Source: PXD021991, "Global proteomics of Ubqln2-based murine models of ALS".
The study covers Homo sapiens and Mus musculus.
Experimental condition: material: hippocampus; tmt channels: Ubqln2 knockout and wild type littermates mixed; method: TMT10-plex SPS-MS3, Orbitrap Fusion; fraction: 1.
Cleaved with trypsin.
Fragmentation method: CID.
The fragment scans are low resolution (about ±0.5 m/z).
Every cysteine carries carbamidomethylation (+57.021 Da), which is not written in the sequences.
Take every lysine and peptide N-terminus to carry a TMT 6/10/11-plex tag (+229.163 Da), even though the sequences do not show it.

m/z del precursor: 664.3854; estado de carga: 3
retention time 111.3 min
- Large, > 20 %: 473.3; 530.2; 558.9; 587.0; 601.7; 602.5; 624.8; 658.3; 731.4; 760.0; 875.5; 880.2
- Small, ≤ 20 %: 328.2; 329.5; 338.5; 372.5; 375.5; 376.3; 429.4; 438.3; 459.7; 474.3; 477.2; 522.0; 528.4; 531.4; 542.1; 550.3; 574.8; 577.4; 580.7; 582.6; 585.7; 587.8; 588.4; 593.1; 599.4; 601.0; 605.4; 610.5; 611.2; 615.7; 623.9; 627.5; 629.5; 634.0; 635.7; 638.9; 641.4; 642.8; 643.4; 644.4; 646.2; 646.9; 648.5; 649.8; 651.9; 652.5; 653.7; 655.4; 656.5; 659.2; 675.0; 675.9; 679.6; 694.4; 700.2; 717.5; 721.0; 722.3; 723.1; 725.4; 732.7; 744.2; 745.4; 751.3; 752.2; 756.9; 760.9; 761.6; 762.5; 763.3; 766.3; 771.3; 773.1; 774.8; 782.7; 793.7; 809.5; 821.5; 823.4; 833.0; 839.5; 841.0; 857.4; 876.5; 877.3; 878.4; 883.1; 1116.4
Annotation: {"y1 +K": 376.3, "y2 +P": 473.3, "y3 +G": 530.2, "y4 +Q": 658.3, "y5 +I": 771.3, "y6^2 +F": 459.7, "y8^2 +PT": 558.9, "b6": 875.5, "b11^2": 731.4, "b12^2 +G": 760.0, "y4-NH3": 641.4, "y10-H2O^2": 649.8, "b9-H2O^2": 601.7, "y2 13C": 474.3, "y4 13C": 659.2, "b6 13C": 876.5}
ID: GLM(ox)QSLPTFIQGPK
Certainty: 0.99
Alternatives: n/a
Calculated monoisotopic mass: 1990.1327 Da
Mass error: +0.8 ppm
Share of listed intensity explained: 41%
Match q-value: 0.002
Order not shown by the fragments: G1-L6, P7-T8